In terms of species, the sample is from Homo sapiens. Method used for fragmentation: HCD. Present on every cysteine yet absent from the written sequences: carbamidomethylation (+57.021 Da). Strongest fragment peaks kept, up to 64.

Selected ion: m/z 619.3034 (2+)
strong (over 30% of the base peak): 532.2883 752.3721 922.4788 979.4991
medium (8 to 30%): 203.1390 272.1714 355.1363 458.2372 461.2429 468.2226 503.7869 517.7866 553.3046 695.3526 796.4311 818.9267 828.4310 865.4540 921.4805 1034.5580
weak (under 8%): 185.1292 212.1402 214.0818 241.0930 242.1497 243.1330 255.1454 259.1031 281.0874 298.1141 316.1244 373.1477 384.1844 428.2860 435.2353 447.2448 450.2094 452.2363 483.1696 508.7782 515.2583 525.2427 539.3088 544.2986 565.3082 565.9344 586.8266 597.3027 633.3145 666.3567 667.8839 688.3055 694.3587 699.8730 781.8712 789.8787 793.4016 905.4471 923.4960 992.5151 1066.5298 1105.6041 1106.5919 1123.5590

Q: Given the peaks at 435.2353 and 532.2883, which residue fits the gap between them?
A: They sit 97.0530 apart, and that matches proline (P) (residue mass 97.0528).

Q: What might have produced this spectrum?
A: GGGSGGIGYPYPR (confidence 99%)

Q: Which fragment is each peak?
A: 241.0930 -> b4-H2O, 255.1454 -> y2-NH3, 259.1031 -> b4, 272.1714 -> y2, 298.1141 -> b5-H2O, 316.1244 -> b5, 355.1363 -> b6-H2O, 373.1477 -> b6, 435.2353 -> y3, 468.2226 -> b7-H2O, 515.2583 -> y4-NH3, 525.2427 -> b8-H2O, 532.2883 -> y4, 688.3055 -> b9-H2O, 695.3526 -> y5, 752.3721 -> y6, 865.4540 -> y7, 905.4471 -> y8-NH3, 922.4788 -> y8, 979.4991 -> y9, 1066.5298 -> y10, 1123.5590 -> y11

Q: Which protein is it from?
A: Heterogeneous nuclear ribonucleoprotein U (HNRNPU, Q00839), residues 743 to 755.

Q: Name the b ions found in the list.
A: b4, b5 and b6.

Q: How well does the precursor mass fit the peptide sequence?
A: Calculated m/z: 619.3016; error: +2.8 ppm.